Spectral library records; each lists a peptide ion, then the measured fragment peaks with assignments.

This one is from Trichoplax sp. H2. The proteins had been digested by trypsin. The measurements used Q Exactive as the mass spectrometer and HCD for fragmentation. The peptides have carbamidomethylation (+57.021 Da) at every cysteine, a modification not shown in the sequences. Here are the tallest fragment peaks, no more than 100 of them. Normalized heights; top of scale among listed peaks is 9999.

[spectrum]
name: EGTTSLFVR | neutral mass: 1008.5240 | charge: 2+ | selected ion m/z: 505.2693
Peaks
	mz[848.445] = 208
	mz[737.361] = 143
	mz[735.368] = 3274
	mz[733.404] = 153
	mz[722.419] = 184 (y6)
	mz[718.351] = 134
	mz[636.202] = 149
	mz[621.368] = 646 (y5)
	mz[575.340] = 1007
	mz[557.328] = 225
	mz[534.338] = 589 (y4)
	mz[530.264] = 192
	mz[495.742] = 366
	mz[488.304] = 127
	mz[476.179] = 922
	mz[461.268] = 446
	mz[458.766] = 106
	mz[448.185] = 401
	mz[422.167] = 146
	mz[421.255] = 730 (y3)
	mz[418.994] = 628
	mz[404.155] = 120
	mz[400.983] = 1548
	mz[373.280] = 605
	mz[368.187] = 149
	mz[363.097] = 1288
	mz[345.087] = 172
	mz[343.701] = 104
	mz[335.133] = 176
	mz[325.150] = 116
	mz[316.149] = 411
	mz[305.181] = 150
	mz[303.176] = 148
	mz[301.058] = 128
	mz[293.111] = 193
	mz[274.186] = 104 (y2)
	mz[274.122] = 1315
	mz[261.971] = 130
	mz[260.196] = 594
	mz[249.159] = 204
	mz[248.123] = 190
	mz[248.070] = 133
	mz[246.126] = 9999
	mz[229.100] = 1476
	mz[227.175] = 124
	mz[221.127] = 163
	mz[203.066] = 385
	mz[201.122] = 110
	mz[201.105] = 518
	mz[199.180] = 122
	mz[185.128] = 154
	mz[185.091] = 173
	mz[184.742] = 127
	mz[183.112] = 397
	mz[178.635] = 139
	mz[175.119] = 914 (y1)
	mz[175.071] = 158
	mz[173.128] = 134
	mz[173.091] = 186
	mz[169.096] = 112
	mz[169.060] = 149 (b2-H2O)
	mz[167.081] = 105
	mz[167.055] = 114
	mz[161.037] = 647
	mz[159.076] = 130 (a2)
	mz[157.133] = 150
	mz[157.097] = 144
	mz[157.060] = 483
	mz[155.117] = 726
	mz[155.081] = 129
	mz[150.320] = 103
	mz[149.045] = 547
	mz[147.112] = 2118
	mz[145.097] = 367
	mz[144.012] = 154
	mz[141.065] = 121
	mz[136.076] = 912
	mz[133.043] = 2707
	mz[133.033] = 188
	mz[130.087] = 1144
	mz[129.102] = 2502
	mz[127.087] = 205
	mz[120.081] = 1423 (imm(F))
	mz[116.017] = 118
	mz[102.055] = 188 (a1)
	mz[100.076] = 170
	mz[96.760] = 293
	mz[96.754] = 507
	mz[90.001] = 168
	mz[87.056] = 202
	mz[86.097] = 5288 (imm(L/I))
	mz[84.081] = 1420
	mz[84.045] = 536 (imm(E-H2O))
	mz[81.708] = 128
	mz[74.061] = 862 (imm(T))
	mz[73.047] = 740
	mz[72.081] = 662 (imm(V))
	mz[70.069] = 101
	mz[70.066] = 897
How sure: 99%

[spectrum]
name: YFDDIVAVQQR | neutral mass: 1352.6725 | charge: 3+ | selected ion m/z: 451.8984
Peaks
	mz[798.073] = 626
	mz[674.368] = 3215
	mz[626.282] = 938
	mz[601.341] = 9999 (y5)
	mz[561.288] = 6318
	mz[541.192] = 3332 (b4)
	mz[540.230] = 536
	mz[530.306] = 4963 (y4)
	mz[448.204] = 4101
	mz[447.189] = 588
	mz[432.243] = 2946
	mz[431.234] = 7055 (y3)
	mz[426.165] = 608 (b3)
	mz[414.213] = 827 (y3-NH3)
	mz[402.240] = 583
	mz[378.128] = 1017 (internal FDD)
	mz[351.203] = 725
	mz[344.144] = 1230 (internal DDI)
	mz[342.204] = 841
	mz[333.177] = 2176
	mz[319.160] = 929
	mz[311.138] = 1081 (b2)
	mz[303.177] = 2235 (y2)
	mz[286.150] = 900 (y2-NH3)
	mz[283.144] = 4011 (a2)
	mz[265.655] = 562 (y4(2+))
	mz[231.063] = 695
	mz[229.118] = 2262
	mz[227.175] = 723
	mz[226.371] = 509
	mz[226.119] = 497
	mz[215.139] = 572
	mz[211.107] = 5947
	mz[204.134] = 3420
	mz[201.123] = 4609
	mz[199.180] = 3540
	mz[197.129] = 592
	mz[187.144] = 731
	mz[187.108] = 529
	mz[185.164] = 3269
	mz[183.112] = 817
	mz[175.118] = 4387 (y1)
	mz[173.128] = 5727
	mz[171.112] = 858
	mz[163.597] = 499
	mz[159.092] = 838
	mz[158.092] = 538 (y1-NH3)
	mz[147.113] = 4555
	mz[143.118] = 3921
	mz[137.668] = 453
	mz[136.075] = 8173 (imm(Y))
	mz[131.251] = 538
	mz[130.086] = 2256
	mz[129.102] = 5795
	mz[128.257] = 427
	mz[120.081] = 6708 (imm(F))
	mz[110.071] = 2419
	mz[104.884] = 476
	mz[102.056] = 1929
	mz[96.756] = 3962
How sure: 99%

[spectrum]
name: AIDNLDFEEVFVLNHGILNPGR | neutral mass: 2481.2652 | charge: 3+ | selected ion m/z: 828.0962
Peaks
	mz[1627.802] = 872
	mz[1564.848] = 472 (y14)
	mz[1513.767] = 1044
	mz[1512.758] = 565
	mz[1435.815] = 1340 (y13)
	mz[1338.726] = 1151
	mz[1336.742] = 5744 (y12)
	mz[1189.665] = 2716 (y11)
	mz[1150.070] = 3520
	mz[1149.558] = 2223
	mz[1141.559] = 1285
	mz[1092.575] = 1575
	mz[1092.059] = 1119 (y19(2+))
	mz[1090.606] = 6268 (y10)
	mz[1035.545] = 2063 (y18(2+)+i)
	mz[1035.039] = 1031 (y18(2+))
	mz[978.501] = 8931 (y17(2+))
	mz[977.521] = 5486 (y9)
	mz[969.982] = 1893 (y17-NH3(2+))
	mz[969.482] = 997 (y17-H2O(2+))
	mz[943.467] = 475
	mz[920.983] = 5938 (y16(2+))
	mz[863.479] = 5241 (y8)
	mz[847.448] = 3109 (y15(2+))
	mz[823.428] = 841
	mz[814.408] = 529
	mz[782.925] = 2694 (y14(2+))
	mz[774.415] = 990 (y14-NH3(2+))
	mz[767.320] = 527
	mz[726.421] = 7047 (y7)
	mz[718.411] = 1872 (y13(2+))
	mz[711.396] = 475
	mz[700.433] = 2525
	mz[668.876] = 3100 (y12(2+))
	mz[652.287] = 478
	mz[620.252] = 1567
	mz[595.340] = 1363 (y11(2+))
	mz[556.317] = 3721 (y5)
	mz[545.806] = 1496 (y10(2+))
	mz[527.279] = 2794 (b5)
	mz[521.185] = 2355 (internal DFEE)
	mz[510.254] = 1927 (b5-NH3)
	mz[505.226] = 1564 (internal LDFE)
	mz[501.348] = 1186
	mz[499.287] = 1712 (a5)
	mz[489.265] = 541 (y9(2+))
	mz[482.259] = 3411
	mz[458.185] = 1367 (internal DNLD)
	mz[443.235] = 4700 (y4)
	mz[441.158] = 1455
	mz[432.244] = 1209 (y8(2+))
	mz[414.196] = 3952 (b4)
	mz[409.206] = 1093
	mz[406.159] = 2012 (internal FEE)
	mz[401.202] = 551
	mz[397.170] = 3134 (b4-NH3)
	mz[392.143] = 537 (internal DFE)
	mz[381.211] = 929
	mz[376.182] = 505 (internal LDF)
	mz[371.153] = 470
	mz[369.175] = 3061
	mz[358.159] = 1422 (internal EEV)
	mz[343.160] = 3850 (internal IDN)
	mz[329.191] = 9999 (y3)
	mz[326.132] = 571
	mz[324.225] = 502
	mz[312.159] = 1332
	mz[300.154] = 2799 (b3)
	mz[298.138] = 1280
	mz[296.123] = 991
	mz[278.114] = 994
	mz[277.117] = 2388 (internal FE)
	mz[263.101] = 1337 (internal DF)
	mz[259.090] = 562 (internal EE)
	mz[253.190] = 483
	mz[249.122] = 486 (internal FE-CO)
	mz[243.132] = 533
	mz[235.107] = 1249 (internal DF-CO)
	mz[230.076] = 6561 (internal DN)
	mz[229.117] = 2194 (internal ID)
	mz[228.133] = 2367 (internal NL)
	mz[227.174] = 508 (internal IL)
	mz[225.194] = 1014
	mz[217.080] = 1108
	mz[216.096] = 935
	mz[215.138] = 1308
	mz[212.066] = 502
	mz[211.143] = 1456
	mz[202.081] = 1762 (internal DN-CO)
	mz[201.122] = 1796 (internal ID-CO)
	mz[200.138] = 2197 (internal NL-CO)
	mz[199.180] = 1993 (internal IL-CO)
	mz[198.086] = 1042
	mz[195.039] = 481
	mz[187.142] = 522
	mz[185.127] = 7156 (b2)
	mz[185.055] = 1298
	mz[183.148] = 1821
	mz[183.111] = 1150
	mz[175.118] = 2170 (y1)
How sure: 99%